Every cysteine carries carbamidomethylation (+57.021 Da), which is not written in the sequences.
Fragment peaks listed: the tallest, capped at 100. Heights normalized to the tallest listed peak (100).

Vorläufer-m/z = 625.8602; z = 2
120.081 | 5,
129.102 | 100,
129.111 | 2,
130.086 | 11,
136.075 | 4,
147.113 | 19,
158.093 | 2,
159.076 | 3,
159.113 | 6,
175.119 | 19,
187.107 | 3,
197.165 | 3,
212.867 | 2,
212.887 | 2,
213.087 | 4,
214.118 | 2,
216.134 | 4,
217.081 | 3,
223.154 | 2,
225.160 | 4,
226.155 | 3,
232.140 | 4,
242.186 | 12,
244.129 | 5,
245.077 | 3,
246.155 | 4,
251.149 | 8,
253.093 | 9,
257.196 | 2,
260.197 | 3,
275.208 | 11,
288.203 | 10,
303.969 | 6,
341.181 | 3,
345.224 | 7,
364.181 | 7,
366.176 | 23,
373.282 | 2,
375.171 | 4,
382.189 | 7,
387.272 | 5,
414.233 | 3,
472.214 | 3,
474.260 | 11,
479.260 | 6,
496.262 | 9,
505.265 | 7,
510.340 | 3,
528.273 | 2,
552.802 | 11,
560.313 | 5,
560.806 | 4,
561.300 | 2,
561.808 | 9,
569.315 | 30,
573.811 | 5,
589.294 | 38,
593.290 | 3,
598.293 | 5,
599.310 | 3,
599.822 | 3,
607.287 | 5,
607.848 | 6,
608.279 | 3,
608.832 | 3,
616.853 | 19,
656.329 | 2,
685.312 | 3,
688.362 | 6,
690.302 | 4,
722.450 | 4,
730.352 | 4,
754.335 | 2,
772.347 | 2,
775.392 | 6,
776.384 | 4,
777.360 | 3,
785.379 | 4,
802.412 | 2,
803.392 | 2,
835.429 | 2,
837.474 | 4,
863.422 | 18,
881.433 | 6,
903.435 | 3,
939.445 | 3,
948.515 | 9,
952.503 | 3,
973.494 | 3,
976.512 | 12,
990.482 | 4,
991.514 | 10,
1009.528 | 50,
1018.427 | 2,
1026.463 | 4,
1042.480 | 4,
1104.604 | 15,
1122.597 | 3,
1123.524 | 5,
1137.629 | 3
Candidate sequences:
1. LKGDDLQAIKK with a sodium ion in place of a proton (+21.982 Da); the site is not settled (prob. 90%)
Protein: Heterogeneous nuclear ribonucleoproteins C1/C2 (HNRNPC, P07910)
Neutral mass: 1249.706 Da
Identified fragments: y1-H2O = 129.10, y1-NH3 = 130.09, y1 = 147.11, b2-NH3 = 225.16, b2 = 242.19, y2-H2O = 257.20, y2 = 275.21, b4 = 414.23, y9-H2O 2+ = 496.26, y9 2+ = 505.27, b10 2+ = 552.80, y10-H2O 2+ = 560.31, y10-NH3 2+ = 560.81, y10 2+ = 569.32, parent-H2O 2+ = 616.85, a8 = 835.43, y7 = 837.47, b8 = 863.42, a9 = 948.52, y8 = 952.50, b9 = 976.51, y9-H2O = 991.51, y9 = 1009.53, b10 = 1104.60, y10 = 1137.63

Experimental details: The sample analysed here came from Homo sapiens. Sample details: strain: RD cell line; EV-A71 strain H; material: cells; medium: DMEM with 2% FBS; treatment: EV-A71 infection + Pien Tze Huang; dose: 20 µg/mL Pien Tze Huang; MOI 0.01; time: 24 h. enzyme=trypsin. Recorded with HCD fragmentation (instrument: Q Exactive HF).